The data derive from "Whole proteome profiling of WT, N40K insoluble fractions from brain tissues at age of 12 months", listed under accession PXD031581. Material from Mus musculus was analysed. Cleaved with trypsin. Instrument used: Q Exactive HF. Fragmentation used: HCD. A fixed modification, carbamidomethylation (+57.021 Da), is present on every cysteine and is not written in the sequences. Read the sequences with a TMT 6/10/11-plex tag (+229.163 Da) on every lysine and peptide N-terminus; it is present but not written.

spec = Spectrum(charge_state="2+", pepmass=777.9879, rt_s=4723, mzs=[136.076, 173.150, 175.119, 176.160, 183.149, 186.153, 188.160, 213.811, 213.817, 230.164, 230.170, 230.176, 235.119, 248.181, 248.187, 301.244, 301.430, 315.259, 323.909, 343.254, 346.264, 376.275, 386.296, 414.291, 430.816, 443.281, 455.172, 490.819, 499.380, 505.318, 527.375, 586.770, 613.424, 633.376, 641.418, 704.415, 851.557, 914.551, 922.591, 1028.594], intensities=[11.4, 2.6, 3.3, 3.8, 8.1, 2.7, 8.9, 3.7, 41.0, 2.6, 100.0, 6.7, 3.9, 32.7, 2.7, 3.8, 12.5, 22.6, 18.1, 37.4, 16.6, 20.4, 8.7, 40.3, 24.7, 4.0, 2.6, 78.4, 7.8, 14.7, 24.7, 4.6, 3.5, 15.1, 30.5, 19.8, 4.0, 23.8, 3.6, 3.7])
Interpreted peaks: 376.28 y1, 505.32 y2, 633.38 y3, 704.42 y4, 914.55 y6, 1028.59 y7, 343.25 b1, 414.29 b2, 527.38 b3, 641.42 b4, 851.56 b6, 922.59 b7, 315.26 a1, 386.30 a2, 499.38 a3, 613.42 a4, 230.17 whole tag
Top hit: LALNPLAQEK (confidence 99%)
PTMs: only the fixed ones
Elemental formula: C65[13C]8H125N15[15N]2O19
Matched intensity: 56%
Cleavages seen: 8 of 9
From protein: 2',5'-phosphodiesterase 12 (Pde12, Q3TIU4)
Protein positions: 417-426
Neutral mass: 1553.961 Da
Order not fixed by the main ion series: P5-L6